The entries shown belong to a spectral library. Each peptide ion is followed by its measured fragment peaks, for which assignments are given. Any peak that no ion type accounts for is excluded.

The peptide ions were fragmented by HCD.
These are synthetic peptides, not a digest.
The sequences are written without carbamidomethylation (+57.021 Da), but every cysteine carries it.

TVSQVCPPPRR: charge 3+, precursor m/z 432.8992
BEGIN PEAKS
112.087: 8 "imm. R-NH3"
133.043: 9 "imm. C(cam)"
158.093: 5 "y1-NH3+"
173.128: 100 "a2+"
175.119: 42 "y1+"
201.123: 9 "b2+"
216.097: 48 "SQ internal"
260.105: 4 "VC internal"
263.166: 6 "y4++"
303.179: 5 "y5-NH3++"
311.693: 18 "y5++"
315.166: 14 "VSQ internal"
351.215: 4 "PPR internal"
391.708: 13 "y6++"
428.275: 4 "y3+"
441.241: 7 "y7++"
448.269: 10 "PPPR internal"
496.758: 7 "y8-NH3++"
505.272: 5 "y8++"
508.300: 7 "y4-NH3+"
525.326: 9 "y4+"
548.787: 30 "y9++"
605.352: 21 "y5-NH3+"
622.379: 23 "y5+"
765.383: 7 "y6-NH3+"
782.410: 6 "y6+"
864.453: 3 "y7-NH3+"
881.483: 3 "y7+"
END PEAKS
Reliability: very high